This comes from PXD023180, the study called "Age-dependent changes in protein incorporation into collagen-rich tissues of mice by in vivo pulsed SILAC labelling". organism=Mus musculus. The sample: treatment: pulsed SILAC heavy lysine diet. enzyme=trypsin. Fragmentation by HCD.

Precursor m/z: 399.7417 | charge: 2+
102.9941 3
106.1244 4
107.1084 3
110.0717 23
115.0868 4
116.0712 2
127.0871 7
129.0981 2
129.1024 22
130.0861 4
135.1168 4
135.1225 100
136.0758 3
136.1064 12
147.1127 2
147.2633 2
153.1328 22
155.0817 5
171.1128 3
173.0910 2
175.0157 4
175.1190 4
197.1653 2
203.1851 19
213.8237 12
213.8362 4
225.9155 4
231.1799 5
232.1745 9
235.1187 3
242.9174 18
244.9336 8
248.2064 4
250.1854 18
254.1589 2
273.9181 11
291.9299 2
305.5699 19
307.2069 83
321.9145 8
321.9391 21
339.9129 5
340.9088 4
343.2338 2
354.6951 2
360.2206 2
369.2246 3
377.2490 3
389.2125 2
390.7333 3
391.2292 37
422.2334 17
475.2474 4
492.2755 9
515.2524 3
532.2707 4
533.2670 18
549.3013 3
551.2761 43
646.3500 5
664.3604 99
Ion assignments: {"internal GP-CO": 127.0871, "y1-H2O": 135.1225, "y1-NH3": 136.1064, "y1": 153.1328, "internal GP": 155.0817, "b2-NH3": 231.1799, "y2-H2O": 232.1745, "b2": 248.2064, "y2": 250.1854, "y3": 307.2069, "b3-NH3": 360.2206, "b3": 377.2490, "p-H2O²⁺": 390.7333, "p-NH3²⁺": 391.2292, "y4": 422.2334, "b4-NH3": 475.2474, "b4": 492.2755, "b5-NH3": 532.2707, "y5-H2O": 533.2670, "b5": 549.3013, "y5": 551.2761, "b6": 646.3500, "y6": 664.3604}
Candidates, best first: {"K[Label:13C(6)]LEDGPK[Label:13C(6)]": "99%"}
Modified residues: a heavy SILAC label on K1 and a heavy SILAC label on K7; Elemental formula: C22[13C]12H59N9O12; Error: +0.3 ppm; Matched intensity: 67%; Organism: Mus musculus